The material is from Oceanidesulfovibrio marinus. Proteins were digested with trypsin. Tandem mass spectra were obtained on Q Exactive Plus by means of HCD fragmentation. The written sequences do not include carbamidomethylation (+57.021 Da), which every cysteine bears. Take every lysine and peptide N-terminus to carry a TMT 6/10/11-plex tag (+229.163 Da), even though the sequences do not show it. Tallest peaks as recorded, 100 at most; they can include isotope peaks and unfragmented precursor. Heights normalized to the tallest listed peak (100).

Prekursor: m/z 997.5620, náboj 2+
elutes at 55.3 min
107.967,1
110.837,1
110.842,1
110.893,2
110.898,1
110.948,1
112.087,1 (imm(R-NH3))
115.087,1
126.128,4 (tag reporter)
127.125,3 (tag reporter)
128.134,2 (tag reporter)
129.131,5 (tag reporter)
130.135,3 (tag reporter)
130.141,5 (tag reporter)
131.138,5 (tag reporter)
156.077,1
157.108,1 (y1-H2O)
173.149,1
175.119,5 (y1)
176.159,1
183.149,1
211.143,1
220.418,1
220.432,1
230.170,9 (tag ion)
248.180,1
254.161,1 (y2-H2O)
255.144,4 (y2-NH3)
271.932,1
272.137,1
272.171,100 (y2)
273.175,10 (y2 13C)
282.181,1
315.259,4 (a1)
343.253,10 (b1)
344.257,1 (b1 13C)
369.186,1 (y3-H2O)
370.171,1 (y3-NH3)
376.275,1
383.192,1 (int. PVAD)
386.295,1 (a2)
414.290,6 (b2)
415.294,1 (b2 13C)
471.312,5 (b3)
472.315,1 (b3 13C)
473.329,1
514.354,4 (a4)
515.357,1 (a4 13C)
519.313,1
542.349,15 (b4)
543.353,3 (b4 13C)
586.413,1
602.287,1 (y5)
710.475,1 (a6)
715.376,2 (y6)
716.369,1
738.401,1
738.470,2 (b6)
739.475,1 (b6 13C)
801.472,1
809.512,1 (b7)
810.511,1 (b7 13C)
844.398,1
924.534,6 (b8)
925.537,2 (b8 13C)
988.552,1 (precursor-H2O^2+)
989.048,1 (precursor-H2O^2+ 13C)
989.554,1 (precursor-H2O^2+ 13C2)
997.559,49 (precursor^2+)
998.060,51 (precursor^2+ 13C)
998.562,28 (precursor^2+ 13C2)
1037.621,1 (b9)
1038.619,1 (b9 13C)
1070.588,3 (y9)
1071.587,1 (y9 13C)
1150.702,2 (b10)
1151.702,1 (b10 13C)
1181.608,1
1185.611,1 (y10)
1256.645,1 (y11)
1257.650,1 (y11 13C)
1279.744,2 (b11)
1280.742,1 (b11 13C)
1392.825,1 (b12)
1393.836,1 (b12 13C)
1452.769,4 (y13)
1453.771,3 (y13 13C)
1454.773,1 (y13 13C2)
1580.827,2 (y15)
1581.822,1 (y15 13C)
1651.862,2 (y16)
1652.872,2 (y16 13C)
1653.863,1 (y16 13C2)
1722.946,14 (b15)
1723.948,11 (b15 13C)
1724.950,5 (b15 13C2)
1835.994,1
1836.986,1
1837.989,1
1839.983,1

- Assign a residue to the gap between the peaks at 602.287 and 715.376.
  The match is leucine or isoleucine (L/I): gap 113.089, residue mass 113.084.

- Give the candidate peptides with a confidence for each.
  IAGAPVADLLELSQDPR [99%]

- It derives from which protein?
  Glycoside hydrolase (E8L03_06920, A0ABX6NDJ2), residues 41 to 57; number of other genes with the same peptide: 1.

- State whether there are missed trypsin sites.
  There are none.

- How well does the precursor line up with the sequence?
  The calculated value is m/z 997.5596, and the resulting error is +2.4 ppm.

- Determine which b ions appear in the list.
  b1, b2, b3, b4, b6, b7, b8, b9, b10, b11, b12 and b15.